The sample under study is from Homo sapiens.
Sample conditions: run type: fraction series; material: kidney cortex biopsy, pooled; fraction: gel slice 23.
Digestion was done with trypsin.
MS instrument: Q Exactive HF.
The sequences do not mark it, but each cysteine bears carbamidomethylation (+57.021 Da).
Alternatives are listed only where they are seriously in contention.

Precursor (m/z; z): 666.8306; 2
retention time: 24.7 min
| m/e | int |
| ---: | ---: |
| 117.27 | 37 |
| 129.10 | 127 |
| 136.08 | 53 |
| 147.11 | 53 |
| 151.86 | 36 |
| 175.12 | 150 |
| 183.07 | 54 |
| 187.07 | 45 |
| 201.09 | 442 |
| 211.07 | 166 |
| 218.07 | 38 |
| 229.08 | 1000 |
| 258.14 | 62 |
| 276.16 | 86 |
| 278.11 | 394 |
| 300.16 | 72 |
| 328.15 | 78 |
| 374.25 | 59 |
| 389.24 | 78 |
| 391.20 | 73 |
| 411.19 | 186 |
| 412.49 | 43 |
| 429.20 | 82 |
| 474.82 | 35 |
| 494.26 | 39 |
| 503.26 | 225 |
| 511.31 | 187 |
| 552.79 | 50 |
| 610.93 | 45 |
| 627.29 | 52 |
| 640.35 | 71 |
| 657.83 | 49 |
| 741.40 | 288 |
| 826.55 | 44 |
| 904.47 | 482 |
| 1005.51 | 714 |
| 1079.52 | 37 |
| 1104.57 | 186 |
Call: (ac)-DAVTYTEHAKR
Confidence in the match: fair, 75%
Neutral mass: 1331.647 Da
Peak identities: Y immonium at 136.08 | y1 at 175.12 | a2 at 201.09 | b2-H2O at 211.07 | b2 at 229.08 | a3 at 300.16 | b3 at 328.15 | y3 at 374.25 | b4-H2O at 411.19 | b4 at 429.20 | y8-H2O^2 at 494.26 | y8^2 at 503.26 | y4 at 511.31 | y9^2 at 552.79 | y5 at 640.35 | p-H2O^2 at 657.83 | y6 at 741.40 | y7 at 904.47 | y8 at 1005.51 | y9 at 1104.57